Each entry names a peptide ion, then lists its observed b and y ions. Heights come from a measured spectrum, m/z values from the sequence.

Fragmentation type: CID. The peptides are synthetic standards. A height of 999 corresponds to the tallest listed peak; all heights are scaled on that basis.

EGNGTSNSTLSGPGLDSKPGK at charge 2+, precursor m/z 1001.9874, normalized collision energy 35
m_z=301.11, rel_int=339, id=b3+
m_z=429.28, rel_int=68, id=y4+
m_z=459.18, rel_int=34, id=b5+
m_z=478.26, rel_int=17, id=y10++
m_z=516.31, rel_int=931, id=y5+
m_z=546.22, rel_int=17, id=b6+
m_z=578.32, rel_int=51, id=y12++
m_z=628.85, rel_int=51, id=y13++
m_z=631.34, rel_int=271, id=y6+
m_z=660.26, rel_int=102, id=b7+
m_z=672.36, rel_int=51, id=y14++
m_z=729.38, rel_int=203, id=y15++
m_z=744.43, rel_int=85, id=y7+
m_z=747.29, rel_int=68, id=b8+
m_z=772.90, rel_int=152, id=y16++
m_z=801.45, rel_int=68, id=y8+
m_z=823.42, rel_int=169, id=y17++
m_z=848.34, rel_int=85, id=b9+
m_z=851.90, rel_int=203, id=b18++
m_z=898.50, rel_int=559, id=y9+
m_z=900.42, rel_int=152, id=b19++
m_z=908.96, rel_int=186, id=y19++
m_z=928.93, rel_int=102, id=b20++
m_z=937.47, rel_int=576, id=y20++
m_z=955.52, rel_int=898, id=y10+
m_z=961.42, rel_int=305, id=b10+
m_z=1042.55, rel_int=999, id=y11+
m_z=1048.45, rel_int=51, id=b11+
m_z=1105.48, rel_int=68, id=b12+
m_z=1155.64, rel_int=390, id=y12+
m_z=1256.68, rel_int=237, id=y13+
m_z=1259.55, rel_int=17, id=b14+
m_z=1343.72, rel_int=271, id=y14+
m_z=1372.63, rel_int=102, id=b15+
m_z=1457.76, rel_int=119, id=y15+
m_z=1487.66, rel_int=508, id=b16+
m_z=1544.79, rel_int=169, id=y16+
m_z=1702.86, rel_int=305, id=y18+

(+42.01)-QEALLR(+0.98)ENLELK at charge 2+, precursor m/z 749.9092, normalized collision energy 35
m_z=260.20, rel_int=340, id=y2+
m_z=300.12, rel_int=150, id=b2+
m_z=371.16, rel_int=519, id=b3+
m_z=377.71, rel_int=30, id=b6++
m_z=389.24, rel_int=370, id=y3+
m_z=442.23, rel_int=40, id=b7++
m_z=451.75, rel_int=20, id=y7++
m_z=484.24, rel_int=999, id=b4+
m_z=499.25, rel_int=20, id=b8++
m_z=502.32, rel_int=370, id=y4+
m_z=508.29, rel_int=20, id=y8++
m_z=555.79, rel_int=90, id=b9++
m_z=564.83, rel_int=60, id=y9++
m_z=597.32, rel_int=350, id=b5+
m_z=600.35, rel_int=330, id=y10++
m_z=616.37, rel_int=759, id=y5+
m_z=620.31, rel_int=70, id=b10++
m_z=664.87, rel_int=320, id=y11++
m_z=676.86, rel_int=80, id=b11++
m_z=745.41, rel_int=60, id=y6+
m_z=883.45, rel_int=290, id=b7+
m_z=902.49, rel_int=769, id=y7+
m_z=997.49, rel_int=130, id=b8+
m_z=1015.58, rel_int=360, id=y8+
m_z=1110.58, rel_int=470, id=b9+
m_z=1128.66, rel_int=300, id=y9+
m_z=1199.70, rel_int=120, id=y10+
m_z=1239.62, rel_int=529, id=b10+
m_z=1328.74, rel_int=50, id=y11+
m_z=1352.71, rel_int=519, id=b11+

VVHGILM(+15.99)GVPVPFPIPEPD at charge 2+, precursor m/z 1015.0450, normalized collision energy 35
m_z=457.19, rel_int=494, id=y4+
m_z=506.31, rel_int=22, id=b5+
m_z=619.39, rel_int=45, id=b6+
m_z=667.33, rel_int=281, id=y6+
m_z=681.88, rel_int=67, id=b13++
m_z=730.41, rel_int=11, id=b14++
m_z=766.43, rel_int=79, id=b7+
m_z=786.95, rel_int=34, id=b15++
m_z=814.40, rel_int=34, id=y7+
m_z=823.45, rel_int=45, id=b8+
m_z=835.48, rel_int=22, id=b16++
m_z=900.00, rel_int=359, id=b17++
m_z=911.45, rel_int=752, id=y8+
m_z=922.52, rel_int=999, id=b9+
m_z=948.53, rel_int=22, id=b18++
m_z=965.51, rel_int=22, id=y18++
m_z=1107.57, rel_int=752, id=y10+
m_z=1118.64, rel_int=797, id=b11+
m_z=1206.64, rel_int=22, id=y11+
m_z=1215.69, rel_int=22, id=b12+
m_z=1263.66, rel_int=67, id=y12+
m_z=1362.76, rel_int=415, id=b13+
m_z=1410.70, rel_int=34, id=y13+
m_z=1523.78, rel_int=22, id=y14+
m_z=1572.90, rel_int=954, id=b15+
m_z=1798.99, rel_int=56, id=b17+

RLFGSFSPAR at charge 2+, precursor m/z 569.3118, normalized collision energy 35
m_z=175.12, rel_int=60, id=y1+
m_z=343.21, rel_int=40, id=y3+
m_z=398.21, rel_int=20, id=b7++
m_z=430.24, rel_int=30, id=y4+
m_z=446.74, rel_int=20, id=b8++
m_z=474.28, rel_int=20, id=b4+
m_z=491.26, rel_int=80, id=y9++
m_z=561.31, rel_int=999, id=b5+
m_z=577.31, rel_int=20, id=y5+
m_z=664.34, rel_int=20, id=y6+
m_z=708.38, rel_int=60, id=b6+
m_z=721.36, rel_int=50, id=y7+
m_z=795.41, rel_int=240, id=b7+
m_z=868.43, rel_int=120, id=y8+
m_z=963.50, rel_int=180, id=b9+
m_z=981.52, rel_int=140, id=y9+

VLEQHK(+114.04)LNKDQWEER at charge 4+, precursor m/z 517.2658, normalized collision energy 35
m_z=175.12, rel_int=10, id=y1+
m_z=213.16, rel_int=50, id=b2+
m_z=304.16, rel_int=60, id=y2+
m_z=425.23, rel_int=10, id=b6++
m_z=433.20, rel_int=20, id=y3+
m_z=470.26, rel_int=10, id=b4+
m_z=481.77, rel_int=20, id=b7++
m_z=483.26, rel_int=10, id=b11+++
m_z=487.25, rel_int=20, id=y10+++
m_z=495.74, rel_int=30, id=y7++
m_z=532.93, rel_int=50, id=y11+++
m_z=545.29, rel_int=10, id=b12+++
m_z=552.76, rel_int=40, id=y8++
m_z=575.62, rel_int=50, id=y12+++
m_z=588.30, rel_int=20, id=b13+++
m_z=602.84, rel_int=30, id=b9++
m_z=607.32, rel_int=90, id=b5+
m_z=609.30, rel_int=40, id=y9++
m_z=618.63, rel_int=30, id=y13+++
m_z=619.28, rel_int=999, id=y4+
m_z=631.31, rel_int=20, id=b14+++
m_z=656.33, rel_int=649, id=y14+++
m_z=660.36, rel_int=10, id=b10++
m_z=730.37, rel_int=30, id=y10++
m_z=747.34, rel_int=20, id=y5+
m_z=798.90, rel_int=20, id=y11++
m_z=862.37, rel_int=40, id=y6+
m_z=862.93, rel_int=20, id=y12++

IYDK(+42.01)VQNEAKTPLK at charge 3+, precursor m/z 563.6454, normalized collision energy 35
m_z=277.15, rel_int=60, id=b2+
m_z=357.25, rel_int=20, id=y3+
m_z=392.18, rel_int=20, id=b3+
m_z=450.76, rel_int=20, id=y8++
m_z=458.30, rel_int=20, id=y4+
m_z=514.79, rel_int=50, id=y9++
m_z=649.38, rel_int=70, id=y11++
m_z=657.43, rel_int=20, id=y6+
m_z=661.36, rel_int=20, id=b5+
m_z=706.89, rel_int=999, id=y12++
m_z=771.91, rel_int=10, id=b13++
m_z=788.42, rel_int=280, id=y13++
m_z=789.41, rel_int=90, id=b6+
m_z=900.51, rel_int=10, id=y8+

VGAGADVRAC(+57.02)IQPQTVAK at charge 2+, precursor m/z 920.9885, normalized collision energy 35
m_z=317.22, rel_int=20, id=y3+
m_z=418.27, rel_int=50, id=y4+
m_z=471.22, rel_int=40, id=b6+
m_z=479.23, rel_int=20, id=b10++
m_z=558.30, rel_int=10, id=y10++
m_z=570.29, rel_int=10, id=b7+
m_z=599.80, rel_int=30, id=b12++
m_z=636.35, rel_int=10, id=y11++
m_z=643.38, rel_int=300, id=y6+
m_z=648.33, rel_int=20, id=b13++
m_z=685.88, rel_int=490, id=y12++
m_z=712.36, rel_int=40, id=b14++
m_z=726.39, rel_int=70, id=b8+
m_z=743.40, rel_int=20, id=y13++
m_z=762.88, rel_int=80, id=b15++
m_z=771.44, rel_int=40, id=y7+
m_z=778.91, rel_int=30, id=y14++
m_z=797.43, rel_int=30, id=b9+
m_z=807.43, rel_int=50, id=y15++
m_z=812.42, rel_int=60, id=b16++
m_z=842.94, rel_int=60, id=y16++
m_z=847.94, rel_int=90, id=b17++
m_z=871.45, rel_int=60, id=y17++
m_z=884.52, rel_int=140, id=y8+
m_z=957.46, rel_int=30, id=b10+
m_z=1044.55, rel_int=40, id=y9+
m_z=1070.54, rel_int=180, id=b11+
m_z=1115.59, rel_int=50, id=y10+
m_z=1198.60, rel_int=999, id=b12+
m_z=1271.69, rel_int=30, id=y11+
m_z=1295.65, rel_int=30, id=b13+
m_z=1370.76, rel_int=150, id=y12+
m_z=1423.71, rel_int=90, id=b14+
m_z=1485.78, rel_int=20, id=y13+
m_z=1524.76, rel_int=50, id=b15+
m_z=1623.83, rel_int=90, id=b16+
m_z=1694.86, rel_int=40, id=b17+

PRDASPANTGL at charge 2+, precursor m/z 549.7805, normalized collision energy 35
m_z=189.12, rel_int=40, id=y2+
m_z=254.16, rel_int=20, id=b2+
m_z=290.17, rel_int=170, id=y3+
m_z=348.18, rel_int=20, id=b7++
m_z=369.19, rel_int=50, id=b3+
m_z=404.21, rel_int=110, id=y4+
m_z=405.20, rel_int=230, id=b8++
m_z=440.23, rel_int=160, id=b4+
m_z=455.72, rel_int=729, id=b9++
m_z=475.25, rel_int=500, id=y5+
m_z=484.23, rel_int=490, id=b10++
m_z=501.25, rel_int=10, id=y10++
m_z=527.26, rel_int=999, id=b5+
m_z=572.30, rel_int=509, id=y6+
m_z=624.31, rel_int=20, id=b6+
m_z=659.34, rel_int=70, id=y7+
m_z=695.35, rel_int=380, id=b7+
m_z=730.37, rel_int=20, id=y8+
m_z=809.39, rel_int=559, id=b8+
m_z=845.40, rel_int=30, id=y9+
m_z=910.44, rel_int=70, id=b9+
m_z=967.46, rel_int=50, id=b10+

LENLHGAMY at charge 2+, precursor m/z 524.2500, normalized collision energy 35
m_z=182.08, rel_int=350, id=y1+
m_z=243.13, rel_int=150, id=b2+
m_z=313.12, rel_int=280, id=y2+
m_z=357.18, rel_int=40, id=b3+
m_z=368.19, rel_int=20, id=b7++
m_z=384.16, rel_int=10, id=y3+
m_z=403.19, rel_int=20, id=y7++
m_z=433.71, rel_int=180, id=b8++
m_z=441.18, rel_int=50, id=y4+
m_z=467.71, rel_int=30, id=y8++
m_z=470.26, rel_int=40, id=b4+
m_z=578.24, rel_int=100, id=y5+
m_z=607.32, rel_int=140, id=b5+
m_z=664.34, rel_int=20, id=b6+
m_z=691.32, rel_int=50, id=y6+
m_z=735.38, rel_int=460, id=b7+
m_z=805.37, rel_int=430, id=y7+
m_z=866.42, rel_int=999, id=b8+
m_z=934.41, rel_int=50, id=y8+

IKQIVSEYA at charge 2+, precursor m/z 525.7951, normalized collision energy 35
m_z=242.19, rel_int=50, id=b2+
m_z=253.12, rel_int=380, id=y2+
m_z=370.24, rel_int=30, id=b3+
m_z=382.16, rel_int=40, id=y3+
m_z=399.74, rel_int=20, id=b7++
m_z=469.19, rel_int=699, id=y4+
m_z=481.27, rel_int=350, id=b8++
m_z=483.33, rel_int=240, id=b4+
m_z=568.26, rel_int=220, id=y5+
m_z=582.40, rel_int=999, id=b5+
m_z=669.43, rel_int=80, id=b6+
m_z=681.35, rel_int=40, id=y6+
m_z=798.47, rel_int=210, id=b7+
m_z=809.40, rel_int=120, id=y7+
m_z=961.54, rel_int=40, id=b8+

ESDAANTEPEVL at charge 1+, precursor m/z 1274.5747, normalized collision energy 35
m_z=457.27, rel_int=170, id=y4+
m_z=474.18, rel_int=20, id=b5+
m_z=586.31, rel_int=70, id=y5+
m_z=588.23, rel_int=40, id=b6+
m_z=687.36, rel_int=50, id=y6+
m_z=689.27, rel_int=30, id=b7+
m_z=801.40, rel_int=999, id=y7+
m_z=818.32, rel_int=649, id=b8+
m_z=872.44, rel_int=50, id=y8+
m_z=915.37, rel_int=20, id=b9+
m_z=943.47, rel_int=20, id=y9+
m_z=1044.41, rel_int=80, id=b10+
m_z=1058.50, rel_int=30, id=y10+
m_z=1143.48, rel_int=919, id=b11+
m_z=1145.53, rel_int=10, id=y11+

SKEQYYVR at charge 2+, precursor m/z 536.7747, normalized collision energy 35
m_z=175.12, rel_int=77, id=y1+
m_z=216.13, rel_int=230, id=b2+
m_z=274.19, rel_int=51, id=y2+
m_z=345.18, rel_int=154, id=b3+
m_z=437.25, rel_int=205, id=y3+
m_z=473.24, rel_int=51, id=b4+
m_z=493.26, rel_int=179, id=y7++
m_z=600.31, rel_int=307, id=y4+
m_z=636.30, rel_int=51, id=b5+
m_z=728.37, rel_int=461, id=y5+
m_z=857.42, rel_int=999, id=y6+
m_z=898.43, rel_int=77, id=b7+